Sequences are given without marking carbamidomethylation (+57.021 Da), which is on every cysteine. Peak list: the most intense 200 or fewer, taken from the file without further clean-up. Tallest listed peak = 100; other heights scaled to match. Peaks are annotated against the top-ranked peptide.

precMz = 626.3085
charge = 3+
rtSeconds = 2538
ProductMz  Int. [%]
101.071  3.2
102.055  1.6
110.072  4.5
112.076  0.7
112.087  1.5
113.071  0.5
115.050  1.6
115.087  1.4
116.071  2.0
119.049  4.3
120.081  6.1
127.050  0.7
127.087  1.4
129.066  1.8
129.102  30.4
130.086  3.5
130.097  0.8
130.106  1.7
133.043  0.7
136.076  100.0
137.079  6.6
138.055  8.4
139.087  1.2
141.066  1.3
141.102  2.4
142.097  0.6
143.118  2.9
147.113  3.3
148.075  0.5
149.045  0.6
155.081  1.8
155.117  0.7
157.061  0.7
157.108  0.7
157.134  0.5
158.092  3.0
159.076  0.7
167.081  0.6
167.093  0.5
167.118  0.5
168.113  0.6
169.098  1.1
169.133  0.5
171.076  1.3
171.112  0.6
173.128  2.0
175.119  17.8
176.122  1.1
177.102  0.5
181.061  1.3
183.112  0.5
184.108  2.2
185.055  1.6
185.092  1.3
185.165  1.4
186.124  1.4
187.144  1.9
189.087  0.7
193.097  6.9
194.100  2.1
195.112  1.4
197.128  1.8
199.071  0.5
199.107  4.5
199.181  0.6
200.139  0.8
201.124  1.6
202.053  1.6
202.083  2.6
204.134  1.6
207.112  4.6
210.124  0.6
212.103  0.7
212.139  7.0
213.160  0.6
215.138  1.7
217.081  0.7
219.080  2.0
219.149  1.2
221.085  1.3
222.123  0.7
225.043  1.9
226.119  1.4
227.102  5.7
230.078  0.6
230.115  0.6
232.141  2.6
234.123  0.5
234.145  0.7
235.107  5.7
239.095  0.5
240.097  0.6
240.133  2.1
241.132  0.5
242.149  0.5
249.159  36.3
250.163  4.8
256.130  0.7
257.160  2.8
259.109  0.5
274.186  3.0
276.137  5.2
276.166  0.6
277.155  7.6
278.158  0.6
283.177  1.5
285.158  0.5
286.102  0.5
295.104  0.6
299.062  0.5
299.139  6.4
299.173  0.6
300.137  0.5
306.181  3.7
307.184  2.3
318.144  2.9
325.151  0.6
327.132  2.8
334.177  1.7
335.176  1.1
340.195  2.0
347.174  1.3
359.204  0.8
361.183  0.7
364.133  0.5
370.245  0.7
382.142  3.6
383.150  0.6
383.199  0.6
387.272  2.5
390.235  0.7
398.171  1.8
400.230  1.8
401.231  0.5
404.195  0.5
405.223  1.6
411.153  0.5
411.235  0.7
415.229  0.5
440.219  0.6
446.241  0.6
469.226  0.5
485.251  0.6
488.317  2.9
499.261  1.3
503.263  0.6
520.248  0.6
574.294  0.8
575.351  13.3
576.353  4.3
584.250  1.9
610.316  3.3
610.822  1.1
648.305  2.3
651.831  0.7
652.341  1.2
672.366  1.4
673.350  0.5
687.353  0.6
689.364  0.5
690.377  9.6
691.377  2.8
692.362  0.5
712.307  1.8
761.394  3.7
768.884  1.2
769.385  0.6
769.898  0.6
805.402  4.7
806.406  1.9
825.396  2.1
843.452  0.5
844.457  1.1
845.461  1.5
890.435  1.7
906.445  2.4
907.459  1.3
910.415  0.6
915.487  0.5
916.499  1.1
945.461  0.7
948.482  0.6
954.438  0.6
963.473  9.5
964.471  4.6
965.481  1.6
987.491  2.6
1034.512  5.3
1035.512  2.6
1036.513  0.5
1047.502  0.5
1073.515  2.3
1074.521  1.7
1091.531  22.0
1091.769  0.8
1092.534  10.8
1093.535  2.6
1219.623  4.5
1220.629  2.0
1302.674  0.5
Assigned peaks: 136.076 immonium Y, 249.159 a2, 1091.531 y11, 175.119 y1, 575.351 y5, 1092.534 y11 iso1, 690.377 y6, 963.473 y9, 277.155 b2, 137.079 immonium Y iso1, 299.139 internal YY-28, 235.107 internal YA, 1034.512 y10, 276.137 internal M[+15.9949]K, 250.163 a2 iso1, 805.402 y7, 207.112 internal YA-28, 964.471 y9 iso1, 1219.623 y12, 576.353 y5 iso1, 382.142 internal YAM[+15.9949], 610.316 y12^2, 101.071 internal GA-28, 274.186 y2, 158.092 y1-17, 488.317 y4, 691.377 y6 iso1, 257.160 y2-17, 327.132 internal YY, 1035.512 y10 iso1, 1093.535 y11 iso2, 387.272 y3, 906.445 y8, 1073.515 y11-18, 825.396 b7-18, 219.080 internal AM[+15.9949], 1220.629 y12 iso1, 806.406 y7 iso1, 187.144 internal TL-28, 398.171 internal YYA, 197.128 internal TL-18, 129.066 internal GA, 215.138 internal TL, 1074.521 y11-18 iso1, 965.481 y9 iso2, 112.087 immonium R-17, 672.366 y6-18, 185.165 internal LV-28, 186.124 internal KG, 171.076 internal ST-18, 141.066 internal GT-18, 347.174 internal AM[+15.9949]K, 176.122 y1 iso1, 610.822 y12^2 iso1, 157.108 y1-18, 189.087 internal ST, 217.081 internal TD, 212.103 internal AGT-18, 370.245 y3-17, 159.076 internal GT, 945.461 y9-18, 213.160 internal LV, 440.219 b3, 278.158 b2 iso1, 954.438 b9-17, 230.115 internal AGT, 404.195 internal AM[+15.9949]KG, 199.071 internal TD-18, 673.350 y6-17, 1036.513 y10 iso2
Proposed peptide: LYYAM[+15.9949]KGAGTDDSTLVR - very high
Monoisotopic mass: 1875.9037 Da
Mass error: +0.0 ppm
Explained intensity: 63%
Cleavages seen: 14 of 16

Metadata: The sample was sourced from Homo sapiens. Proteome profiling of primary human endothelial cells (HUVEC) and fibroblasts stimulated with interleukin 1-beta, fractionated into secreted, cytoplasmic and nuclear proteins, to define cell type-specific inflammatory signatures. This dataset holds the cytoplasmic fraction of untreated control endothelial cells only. The sample: strain: HUVEC (primary human umbilical vein endothelial cells); material: endothelial cells; extract: cytoplasmic protein fraction; treatment: untreated control; method: Q Exactive, data-dependent acquisition, label-free. The peptides result from digestion with trypsin. These are HCD spectra.